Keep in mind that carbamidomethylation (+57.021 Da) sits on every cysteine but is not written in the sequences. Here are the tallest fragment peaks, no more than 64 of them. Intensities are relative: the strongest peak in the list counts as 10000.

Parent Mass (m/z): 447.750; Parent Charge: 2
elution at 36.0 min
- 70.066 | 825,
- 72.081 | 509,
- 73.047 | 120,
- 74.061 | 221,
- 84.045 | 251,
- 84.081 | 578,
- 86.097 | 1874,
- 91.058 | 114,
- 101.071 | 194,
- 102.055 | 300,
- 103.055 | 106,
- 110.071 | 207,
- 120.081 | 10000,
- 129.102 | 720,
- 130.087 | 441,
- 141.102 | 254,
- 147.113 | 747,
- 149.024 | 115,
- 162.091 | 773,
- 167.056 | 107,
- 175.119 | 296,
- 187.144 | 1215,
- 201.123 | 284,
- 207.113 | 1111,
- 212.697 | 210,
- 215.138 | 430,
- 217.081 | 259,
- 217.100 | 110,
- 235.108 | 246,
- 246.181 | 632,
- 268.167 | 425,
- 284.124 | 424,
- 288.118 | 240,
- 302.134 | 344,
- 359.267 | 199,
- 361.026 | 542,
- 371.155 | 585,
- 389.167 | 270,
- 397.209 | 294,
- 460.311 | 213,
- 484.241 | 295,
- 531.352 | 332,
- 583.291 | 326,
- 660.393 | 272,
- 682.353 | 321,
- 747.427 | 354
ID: FSEATLVK
Confidence: 0.99
Modified residues: none
Share of listed intensity explained: 78%
Bond coverage: 7 of 7
Ion assignments: {"y1": 147.11, "y2": 246.18, "y3": 359.27, "y4": 460.31, "y5": 531.35, "y6": 660.39, "y7": 747.43, "b2": 235.11, "y1-H2O": 129.10, "y1-NH3": 130.09, "b2-H2O": 217.10, "a2": 207.11, "int. TL-CO": 187.14, "int. TL": 215.14, "int. SE": 217.08, "int. EAT-H2O": 284.12, "int. SEA": 288.12, "int. EAT": 302.13, "int. SEAT": 389.17, "imm(V)": 72.08, "imm(T)": 74.06, "imm(E-H2O)": 84.05, "imm(K-NH3)": 84.08, "imm(L/I)": 86.10, "imm(E)": 102.06, "imm(F)": 120.08}

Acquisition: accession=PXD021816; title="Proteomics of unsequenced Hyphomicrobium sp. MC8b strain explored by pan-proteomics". The sample derives from Hyphomicrobium sp. MC8b. Sample details: strain: MC8b; material: cells; medium: mineral minimal medium; time: exponential phase; genome: PRJEB40967. The proteins had been digested by trypsin. Note that the instrument was Q Exactive HF.